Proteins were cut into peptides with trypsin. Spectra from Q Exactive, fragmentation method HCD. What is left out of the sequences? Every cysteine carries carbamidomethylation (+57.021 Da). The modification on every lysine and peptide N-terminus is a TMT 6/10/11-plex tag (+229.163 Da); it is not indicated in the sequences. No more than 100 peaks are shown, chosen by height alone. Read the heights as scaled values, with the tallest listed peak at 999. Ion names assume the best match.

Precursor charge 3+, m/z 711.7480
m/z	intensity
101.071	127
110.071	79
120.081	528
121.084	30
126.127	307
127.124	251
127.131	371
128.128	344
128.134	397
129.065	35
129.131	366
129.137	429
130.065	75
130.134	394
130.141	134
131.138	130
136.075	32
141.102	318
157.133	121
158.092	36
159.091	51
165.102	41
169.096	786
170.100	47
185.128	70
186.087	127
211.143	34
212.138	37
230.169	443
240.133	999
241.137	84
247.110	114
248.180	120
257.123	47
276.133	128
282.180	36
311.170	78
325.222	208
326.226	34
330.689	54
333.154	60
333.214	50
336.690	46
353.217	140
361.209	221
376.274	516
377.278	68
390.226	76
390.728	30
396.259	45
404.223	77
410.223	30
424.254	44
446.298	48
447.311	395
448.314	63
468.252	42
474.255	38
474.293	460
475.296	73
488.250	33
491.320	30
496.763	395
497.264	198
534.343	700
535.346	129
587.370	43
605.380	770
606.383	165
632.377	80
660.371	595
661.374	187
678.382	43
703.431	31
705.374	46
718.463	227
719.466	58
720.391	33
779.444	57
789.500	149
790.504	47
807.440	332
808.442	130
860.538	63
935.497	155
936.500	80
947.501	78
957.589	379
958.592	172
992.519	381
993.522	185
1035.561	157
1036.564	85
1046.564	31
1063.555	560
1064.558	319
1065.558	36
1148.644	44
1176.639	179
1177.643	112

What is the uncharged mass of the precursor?
Evaluating 3 × (m/z − 1.00728) gives 2132.222 Da.

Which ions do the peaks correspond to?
[(376.274, "y1 +K"), (447.311, "y2 +A"), (534.343, "y3 +S"), (605.380, "y4 +A"), (718.463, "y5 +I"), (789.500, "y6 +A"), (860.538, "y7 +A"), (957.589, "y8 +P"), (361.209, "b1 +M"), (474.293, "b2 +L"), (660.371, "b3 +W"), (807.440, "b4 +F"), (935.497, "b5 +Q"), (992.519, "b6 +G"), (1063.555, "b7 +A"), (1176.639, "b8 +I"), (587.370, "y4-H2O"), (333.214, "a1"), (446.298, "a2"), (632.377, "a3"), (779.444, "a4"), (1035.561, "a7"), (1148.644, "a8"), (129.065, "internal GA"), (141.102, "internal PA-CO"), (157.133, "internal AI-CO"), (158.092, "internal QG-CO"), (169.096, "internal PA"), (185.128, "internal AI"), (186.087, "internal QG"), (211.143, "internal IP"), (240.133, "internal PAA"), (257.123, "internal QGA"), (276.133, "internal FQ"), (282.180, "internal AIP"), (333.154, "internal FQG"), (353.217, "internal AIPA"), (424.254, "internal PAAIA"), (101.071, "imm(Q)"), (120.081, "imm(F)"), (159.091, "imm(W)"), (230.169, "whole tag"), (126.127, "reporter ion"), (127.124, "reporter ion"), (127.131, "reporter ion"), (128.128, "reporter ion"), (128.134, "reporter ion"), (129.131, "reporter ion"), (129.137, "reporter ion"), (130.134, "reporter ion"), (130.141, "reporter ion"), (131.138, "reporter ion"), (121.084, "imm(F) iso1"), (170.100, "internal PA iso1"), (241.137, "internal PAA iso1"), (377.278, "y1 iso1"), (448.314, "y2 iso1"), (475.296, "b2 iso1"), (535.346, "y3 iso1"), (606.383, "y4 iso1"), (661.374, "b3 iso1"), (719.466, "y5 iso1"), (790.504, "y6 iso1"), (808.442, "b4 iso1"), (936.500, "b5 iso1"), (958.592, "y8 iso1"), (993.522, "b6 iso1"), (1036.564, "a7 iso1"), (1064.558, "b7 iso1"), (1065.558, "b7 iso2"), (1177.643, "b8 iso1")]

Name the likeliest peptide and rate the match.
MLWFQGAIPAAIASAK (0.99)